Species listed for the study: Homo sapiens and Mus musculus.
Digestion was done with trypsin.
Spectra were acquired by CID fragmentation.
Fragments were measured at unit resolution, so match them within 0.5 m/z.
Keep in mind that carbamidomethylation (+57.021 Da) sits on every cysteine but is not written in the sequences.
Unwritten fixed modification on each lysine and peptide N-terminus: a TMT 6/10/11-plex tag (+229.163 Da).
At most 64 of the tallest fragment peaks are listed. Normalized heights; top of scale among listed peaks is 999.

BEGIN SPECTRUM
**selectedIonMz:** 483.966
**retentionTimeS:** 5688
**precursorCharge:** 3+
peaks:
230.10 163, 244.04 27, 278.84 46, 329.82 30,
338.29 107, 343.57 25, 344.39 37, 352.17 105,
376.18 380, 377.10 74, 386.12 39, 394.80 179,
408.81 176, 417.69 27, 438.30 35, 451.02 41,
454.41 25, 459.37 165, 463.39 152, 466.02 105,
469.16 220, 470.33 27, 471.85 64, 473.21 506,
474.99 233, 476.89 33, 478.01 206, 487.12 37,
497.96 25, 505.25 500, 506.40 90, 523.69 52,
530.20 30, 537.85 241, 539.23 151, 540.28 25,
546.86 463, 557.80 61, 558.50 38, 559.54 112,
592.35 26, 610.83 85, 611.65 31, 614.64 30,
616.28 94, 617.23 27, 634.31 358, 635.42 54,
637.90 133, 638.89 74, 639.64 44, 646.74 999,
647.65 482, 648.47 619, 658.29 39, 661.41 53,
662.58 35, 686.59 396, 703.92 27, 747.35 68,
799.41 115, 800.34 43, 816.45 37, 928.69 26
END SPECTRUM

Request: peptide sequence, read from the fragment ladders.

A neutral mass of 1448.876 Da follows from the precursor at m/z 483.966 with charge 3+.

Stepping through the y ions from the C-terminus, beginning from water plus a proton (19.018):
y1 376.18: +357.16 = K(+229.16)
y2 505.25: +129.07 = E
y3 634.31: +129.06 = E
y4 747.35: +113.04 = L/I
Mass difference, last y ion to MH+: 702.53 = residues left unassigned

b ladder as read from the N-terminus, with a proton (1.007) as the base:
b1 386.12: +385.11 = R with the terminal +229.16
b? 816.45: +430.33 = residues left unassigned
The gap from the last b ion to the whole peptide (MH+, less water) is 615.42, which corresponds to residues left unassigned

Given the precursor mass, the b ion at 386.12 and the y ion at 747.35 break bonds that are 317.42 apart: a gap that may be M + W (this step gives no order)

Putting the steps together: R[gap 317.42]LEEK. This is not a full sequence. L is written for L/I.

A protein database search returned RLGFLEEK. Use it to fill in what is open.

LGF weighs 317.174, for the gap of 317.42.
Calculated mass 1448.876 Da; observed 1448.876 Da.

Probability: 99%
Ions assigned:
ion	m/z
b4²⁺	352.17
y1	376.18
y1 13C	377.10
b1	386.12
b5²⁺	408.81
b6²⁺	473.21
prec-H2O³⁺	478.01
y2	505.25
y2 13C	506.40
b7²⁺	537.85
b3-NH3	539.23
b3-NH3 13C	540.28
y3-H2O	616.28
y3-H2O 13C	617.23
y3	634.31
y3 13C	635.42
y4	747.35
b5	816.45